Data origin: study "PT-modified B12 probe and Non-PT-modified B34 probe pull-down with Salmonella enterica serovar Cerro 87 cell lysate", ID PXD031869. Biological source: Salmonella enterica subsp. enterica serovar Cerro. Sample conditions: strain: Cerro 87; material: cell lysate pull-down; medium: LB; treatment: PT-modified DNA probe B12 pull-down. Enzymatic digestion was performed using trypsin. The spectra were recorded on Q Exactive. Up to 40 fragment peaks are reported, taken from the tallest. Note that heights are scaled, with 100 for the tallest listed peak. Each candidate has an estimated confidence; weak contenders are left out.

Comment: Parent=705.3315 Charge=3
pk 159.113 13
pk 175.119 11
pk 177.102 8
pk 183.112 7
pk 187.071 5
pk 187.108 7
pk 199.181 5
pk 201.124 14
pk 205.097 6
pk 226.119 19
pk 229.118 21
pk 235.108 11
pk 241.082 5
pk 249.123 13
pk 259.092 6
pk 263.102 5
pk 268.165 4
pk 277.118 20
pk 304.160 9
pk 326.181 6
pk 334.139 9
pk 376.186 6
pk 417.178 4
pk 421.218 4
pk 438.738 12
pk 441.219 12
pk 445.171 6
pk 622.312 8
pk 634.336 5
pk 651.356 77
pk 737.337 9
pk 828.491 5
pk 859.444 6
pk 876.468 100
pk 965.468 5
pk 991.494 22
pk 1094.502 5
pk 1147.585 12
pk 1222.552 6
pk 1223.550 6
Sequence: LDFEEGFEGVDPQPLHER, 99%
PTMs: none; Molecular formula: C94H136N24O32; Mass error: -1.2 ppm; Intensity explained: 81%; Bonds covered: 9 of 17
Annotation:
876.47 → y7
651.36 → y5
991.49 → y8
229.12 → b2
277.12 → int. FE
226.12 → int. PQ
201.12 → a2
249.12 → int. FE-CO
438.74 → y7^2
1147.59 → y10
441.22 → y3
175.12 → y1
235.11 → int. DF-CO
304.16 → y2
334.14 → int. EGF
177.10 → int. GF-CO
205.10 → int. GF
259.09 → int. EE
326.18 → y5^2
376.19 → b3
859.44 → y7-NH3
634.34 → y5-NH3
241.08 → int. EE-H2O
263.10 → int. DF
187.07 → int. EG